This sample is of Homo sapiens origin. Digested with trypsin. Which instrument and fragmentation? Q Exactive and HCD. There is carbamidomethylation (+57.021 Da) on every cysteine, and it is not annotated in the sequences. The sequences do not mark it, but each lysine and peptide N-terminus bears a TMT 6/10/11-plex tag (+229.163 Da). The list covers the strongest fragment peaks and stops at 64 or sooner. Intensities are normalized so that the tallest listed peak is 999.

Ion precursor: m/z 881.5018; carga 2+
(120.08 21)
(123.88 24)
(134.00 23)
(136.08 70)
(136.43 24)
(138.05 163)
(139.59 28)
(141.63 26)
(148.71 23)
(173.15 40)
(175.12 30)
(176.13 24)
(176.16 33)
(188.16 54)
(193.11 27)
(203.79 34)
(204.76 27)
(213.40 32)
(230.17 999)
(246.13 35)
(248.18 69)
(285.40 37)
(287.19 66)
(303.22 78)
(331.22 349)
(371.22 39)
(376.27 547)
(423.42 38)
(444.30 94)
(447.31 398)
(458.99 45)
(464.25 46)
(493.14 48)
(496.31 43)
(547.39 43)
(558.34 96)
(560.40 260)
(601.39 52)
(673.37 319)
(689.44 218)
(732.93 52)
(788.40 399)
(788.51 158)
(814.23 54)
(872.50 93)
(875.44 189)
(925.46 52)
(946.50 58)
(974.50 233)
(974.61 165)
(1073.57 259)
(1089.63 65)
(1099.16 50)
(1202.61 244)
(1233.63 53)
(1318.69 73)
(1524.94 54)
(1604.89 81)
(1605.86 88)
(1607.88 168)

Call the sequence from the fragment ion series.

Precursor: m/z 881.5018; charge: 2+; neutral mass: 1760.989 Da.

y series, C-terminal residue first, counted from water plus a proton (19.018):
y1 376.27: +357.25 = K(+229.16)
y2 447.31: +71.04 = A
y3 560.40: +113.09 = L/I
y4 689.44: +129.04 = E
y5 788.51: +99.07 = V
y7 974.61: +186.10 = perhaps S + V (order unknown)
y8 1089.63: +115.02 = D
y10 1318.69: +229.06 = perhaps D + N (order unknown)
MH+ minus the last y ion: 443.31 = perhaps L/I + T, after taking off the terminal +229.16 (order unknown)

b series, N-terminal end first, starting from the mass of a proton (1.007):
b1 331.22: +330.21 = T with the terminal +229.16
b2 444.30: +113.08 = L/I
b3 558.34: +114.04 = N
b4 673.37: +115.03 = D
b5 788.40: +115.03 = D
b6 875.44: +87.04 = S
b7 974.50: +99.06 = V
b8 1073.57: +99.07 = V
b9 1202.61: +129.04 = E
Beyond the last b ion, up to the whole peptide (MH+, less water): 541.38 = a gap, not read here

The peptide assignment is TLNDDSVVEIAK, for which the calculated mass is 1760.993 Da. The masses do not tell L from I, so that choice is not read from the ladders.

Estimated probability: 99%
Explained peaks:
- cleaved tag, 230.17
- a1, 303.22
- b1, 331.22
- y1, 376.27
- b2, 444.30
- y2, 447.31
- b3, 558.34
- y3, 560.40
- b4, 673.37
- y4, 689.44
- b5, 788.40
- y5, 788.51
- precursor-H2O(2+), 872.50
- b6, 875.44
- a7, 946.50
- b7, 974.50
- y7, 974.61
- b8, 1073.57
- y8, 1089.63
- b9, 1202.61
- y10, 1318.69